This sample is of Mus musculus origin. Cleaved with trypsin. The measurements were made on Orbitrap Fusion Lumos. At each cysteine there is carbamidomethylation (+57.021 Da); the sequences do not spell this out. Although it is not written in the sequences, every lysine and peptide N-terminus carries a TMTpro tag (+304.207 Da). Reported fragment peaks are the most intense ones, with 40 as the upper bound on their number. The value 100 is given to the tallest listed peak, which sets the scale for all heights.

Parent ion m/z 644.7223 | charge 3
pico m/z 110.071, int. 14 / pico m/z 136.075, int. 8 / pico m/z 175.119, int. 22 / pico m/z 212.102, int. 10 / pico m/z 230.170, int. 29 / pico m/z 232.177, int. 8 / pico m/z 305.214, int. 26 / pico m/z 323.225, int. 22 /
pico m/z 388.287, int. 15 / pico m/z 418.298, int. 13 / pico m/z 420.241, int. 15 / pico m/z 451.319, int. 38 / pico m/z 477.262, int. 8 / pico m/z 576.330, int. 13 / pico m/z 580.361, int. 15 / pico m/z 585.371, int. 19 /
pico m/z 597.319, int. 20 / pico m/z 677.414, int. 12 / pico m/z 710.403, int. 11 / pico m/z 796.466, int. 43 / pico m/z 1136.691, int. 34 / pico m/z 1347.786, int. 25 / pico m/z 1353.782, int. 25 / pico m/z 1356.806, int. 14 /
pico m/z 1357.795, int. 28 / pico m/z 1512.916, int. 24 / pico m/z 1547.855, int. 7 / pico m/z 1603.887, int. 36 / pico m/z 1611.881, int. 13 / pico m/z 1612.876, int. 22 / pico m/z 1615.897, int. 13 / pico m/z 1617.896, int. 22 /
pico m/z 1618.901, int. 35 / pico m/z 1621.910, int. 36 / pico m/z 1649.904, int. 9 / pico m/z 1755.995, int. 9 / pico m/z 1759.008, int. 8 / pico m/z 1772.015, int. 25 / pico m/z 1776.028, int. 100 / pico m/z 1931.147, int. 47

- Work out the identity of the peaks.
  175.12 [y1] | 585.37 [y5] | 796.47 [y7] | 1512.92 [y12] | 420.24 [b1] | 477.26 [b2] | 576.33 [b3] | 1136.69 [b6] | 1347.79 [b8] | 305.21 [cleaved tag]

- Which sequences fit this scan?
  DGVAGKPNPLLSR
Confidence in the match: confident

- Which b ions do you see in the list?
  b1, b2, b3, b6 and b8.